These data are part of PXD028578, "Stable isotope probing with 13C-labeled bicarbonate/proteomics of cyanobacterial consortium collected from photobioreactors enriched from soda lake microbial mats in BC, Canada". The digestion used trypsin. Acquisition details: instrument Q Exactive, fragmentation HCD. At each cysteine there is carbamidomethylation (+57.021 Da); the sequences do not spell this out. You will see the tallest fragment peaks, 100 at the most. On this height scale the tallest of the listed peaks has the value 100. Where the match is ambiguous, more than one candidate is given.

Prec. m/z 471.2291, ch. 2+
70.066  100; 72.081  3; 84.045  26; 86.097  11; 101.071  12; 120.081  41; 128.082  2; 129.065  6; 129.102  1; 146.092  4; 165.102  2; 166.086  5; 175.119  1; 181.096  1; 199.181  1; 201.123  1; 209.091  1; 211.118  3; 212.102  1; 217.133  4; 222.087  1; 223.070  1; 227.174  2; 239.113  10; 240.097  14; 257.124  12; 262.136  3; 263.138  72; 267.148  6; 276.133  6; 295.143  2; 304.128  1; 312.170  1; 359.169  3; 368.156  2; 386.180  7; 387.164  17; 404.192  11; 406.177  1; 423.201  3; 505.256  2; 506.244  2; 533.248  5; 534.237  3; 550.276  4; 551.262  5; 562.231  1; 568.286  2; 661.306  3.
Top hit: QQFFQPF, 0.98
Mods: none
Elemental formula: C47H60N10O11
Calculated monoisotopic mass: 940.4443 Da
Explained intensity: 84%
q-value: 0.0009
Neutral mass: 940.444 Da
Cleavage: one end was not made by the enzyme
Fragment ions:
  166.09 y1
  263.14 y2
  257.12 b2
  404.19 b3
  551.26 b4
  239.11 b2-H2O
  240.10 b2-NH3
  386.18 b3-H2O
  387.16 b3-NH3
  533.25 b4-H2O
  534.24 b4-NH3
  661.31 b5-H2O
  101.07 a1
  267.15 int(FF-CO)
  276.13 int(QF)
  295.14 int(FF)
  423.20 int(QFF)
  70.07 imm(P)
  84.05 imm(Q-NH3)
  120.08 imm(F)